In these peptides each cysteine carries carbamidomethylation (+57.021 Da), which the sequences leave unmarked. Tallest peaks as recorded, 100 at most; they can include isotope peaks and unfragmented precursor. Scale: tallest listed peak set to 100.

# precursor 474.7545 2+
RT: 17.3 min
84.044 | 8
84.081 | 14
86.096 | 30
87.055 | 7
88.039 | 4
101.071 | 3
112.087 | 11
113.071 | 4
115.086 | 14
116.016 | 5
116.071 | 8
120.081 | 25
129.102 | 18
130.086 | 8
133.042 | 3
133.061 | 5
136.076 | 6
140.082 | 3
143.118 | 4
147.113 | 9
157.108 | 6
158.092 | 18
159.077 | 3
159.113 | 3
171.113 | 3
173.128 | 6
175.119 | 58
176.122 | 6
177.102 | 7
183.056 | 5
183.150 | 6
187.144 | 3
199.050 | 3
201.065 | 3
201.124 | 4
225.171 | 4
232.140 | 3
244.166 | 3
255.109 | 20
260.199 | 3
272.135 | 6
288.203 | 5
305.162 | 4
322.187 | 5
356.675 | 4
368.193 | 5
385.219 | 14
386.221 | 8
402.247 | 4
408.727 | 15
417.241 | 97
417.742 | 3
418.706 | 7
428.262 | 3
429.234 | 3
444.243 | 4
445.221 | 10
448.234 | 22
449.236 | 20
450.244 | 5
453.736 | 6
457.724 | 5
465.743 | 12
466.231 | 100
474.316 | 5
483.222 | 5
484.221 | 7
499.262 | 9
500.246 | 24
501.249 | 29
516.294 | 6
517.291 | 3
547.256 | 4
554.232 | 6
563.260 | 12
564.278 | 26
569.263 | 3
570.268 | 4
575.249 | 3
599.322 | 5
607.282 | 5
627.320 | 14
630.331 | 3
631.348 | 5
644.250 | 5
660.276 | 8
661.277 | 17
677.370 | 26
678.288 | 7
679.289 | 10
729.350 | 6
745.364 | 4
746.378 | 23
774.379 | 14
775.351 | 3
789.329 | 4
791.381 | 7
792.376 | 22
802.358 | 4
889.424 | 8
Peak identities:
175.119  y1
322.187  y2
677.370  y5
417.241  y6^2
272.135  b2
385.219  b3
499.262  b4
627.320  b5
157.108  y1-H2O
158.092  y1-NH3
305.162  y2-NH3
547.256  y4-NH3
408.727  y6-NH3^2
255.109  b2-NH3
368.193  b3-NH3
88.039  a1
599.322  a5
84.044  imm(Q-NH3)
86.096  imm(L/I)
87.055  imm(N)
101.071  imm(Q)
112.087  imm(R-NH3)
120.081  imm(F)
176.122  y1 iso1
417.742  y6^2 iso1
Possible peptides:
* DRLNQFR (confident, 99%)
Mods: none; Formula: C40H65N15O12; Calculated monoisotopic mass: 947.4937 Da; Error: +0.8 ppm; Backbone bonds with an ion: 6 of 6; Source protein: Bifunctional nuclease 1 (KIW84_050521, A0A9D5ACI1); Location: 308-314; Precursor neutral mass: 947.494 Da; Residues whose order the peaks leave open: none
Probably co-isolated: RLDDCLR, charge 2, m/z 474.24; its peaks: y2 288.203, y3 448.234, b4 500.246, y4 563.260, b5 660.276, y5 678.288

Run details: The biological source of the sample is Lathyrus oleraceus. Peptides were produced with trypsin as the protease. Instrument = Orbitrap Eclipse.